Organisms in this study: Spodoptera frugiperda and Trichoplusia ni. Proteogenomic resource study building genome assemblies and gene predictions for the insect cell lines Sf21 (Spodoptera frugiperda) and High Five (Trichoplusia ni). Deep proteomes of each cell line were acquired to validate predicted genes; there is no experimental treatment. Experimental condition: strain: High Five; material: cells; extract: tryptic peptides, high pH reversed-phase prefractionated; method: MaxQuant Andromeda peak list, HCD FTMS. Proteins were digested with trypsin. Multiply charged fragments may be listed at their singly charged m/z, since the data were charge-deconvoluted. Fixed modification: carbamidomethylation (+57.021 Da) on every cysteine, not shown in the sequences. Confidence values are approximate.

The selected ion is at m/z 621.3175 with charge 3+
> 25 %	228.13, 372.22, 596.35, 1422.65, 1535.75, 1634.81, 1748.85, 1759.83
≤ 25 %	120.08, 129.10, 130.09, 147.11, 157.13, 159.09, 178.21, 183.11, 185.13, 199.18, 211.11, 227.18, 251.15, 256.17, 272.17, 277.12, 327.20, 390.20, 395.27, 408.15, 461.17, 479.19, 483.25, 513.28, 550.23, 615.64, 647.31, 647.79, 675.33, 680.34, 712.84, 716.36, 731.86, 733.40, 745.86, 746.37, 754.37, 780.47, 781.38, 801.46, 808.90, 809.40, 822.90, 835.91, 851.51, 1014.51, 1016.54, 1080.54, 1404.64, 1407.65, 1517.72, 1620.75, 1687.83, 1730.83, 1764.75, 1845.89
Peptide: LAAAIM(ox)GGVD(-h2o)AIHMPPGSR [tentative, 60%]
Observed mass: 1860.931 Da
Fragment ions: 157.13 = a2, 185.13 = b2, 256.17 = b3, 327.20 = b4, 483.25 = y9++, 513.28 = y5, 615.64 = precursor-NH3+++, 675.33 = b14++, 781.38 = y7, 1404.64 = y14-H2O, 1422.65 = y14, 1517.72 = y15-H2O, 1535.75 = y15, 1687.83 = b18, 1730.83 = y18-H2O, 1748.85 = y18